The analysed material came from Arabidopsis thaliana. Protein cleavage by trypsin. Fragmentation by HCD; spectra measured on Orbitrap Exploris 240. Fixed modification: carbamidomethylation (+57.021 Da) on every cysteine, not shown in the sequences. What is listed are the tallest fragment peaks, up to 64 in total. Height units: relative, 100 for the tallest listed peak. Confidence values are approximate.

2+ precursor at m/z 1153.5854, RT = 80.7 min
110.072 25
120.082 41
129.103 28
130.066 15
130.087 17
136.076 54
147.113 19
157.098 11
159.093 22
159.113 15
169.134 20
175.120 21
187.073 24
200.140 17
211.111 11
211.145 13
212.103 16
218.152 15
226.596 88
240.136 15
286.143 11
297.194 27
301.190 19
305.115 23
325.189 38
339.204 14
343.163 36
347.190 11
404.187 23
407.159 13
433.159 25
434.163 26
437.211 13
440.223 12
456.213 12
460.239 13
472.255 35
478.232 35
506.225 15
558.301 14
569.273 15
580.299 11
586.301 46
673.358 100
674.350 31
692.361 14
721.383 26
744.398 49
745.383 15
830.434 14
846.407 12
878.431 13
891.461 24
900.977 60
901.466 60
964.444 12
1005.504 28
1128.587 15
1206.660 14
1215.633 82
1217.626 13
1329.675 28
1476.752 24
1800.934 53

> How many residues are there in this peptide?
A total of 22 residues.

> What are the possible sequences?
GEVGYPGGIFNPLNFAPTQEAK
Match confidence: near certain

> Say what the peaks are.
{"y1": 147.113, "y2": 218.152, "y3": 347.190, "y6": 673.358, "y7": 744.398, "y8": 891.461, "y9": 1005.504, "y11": 1215.633, "y12": 1329.675, "y13": 1476.752, "y17": 1800.934, "y17^2": 900.977, "b2": 187.073, "b3": 286.143, "b4": 343.163, "b5": 506.225, "y1-H2O": 129.103, "y1-NH3": 130.087, "y2-H2O": 200.140, "a5": 478.232, "VG internal": 157.098, "PL internal": 211.145, "NP internal": 212.103, "NPL internal": 325.189, "PTQE internal": 456.213, "IFNP internal": 472.255, "PGGIFN internal": 586.301, "imm(F)": 120.082, "imm(Y)": 136.076}

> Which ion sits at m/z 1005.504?
The peak at m/z 1005.504 is y9: the last 9 residues (NFAPTQEAK), charge 1+.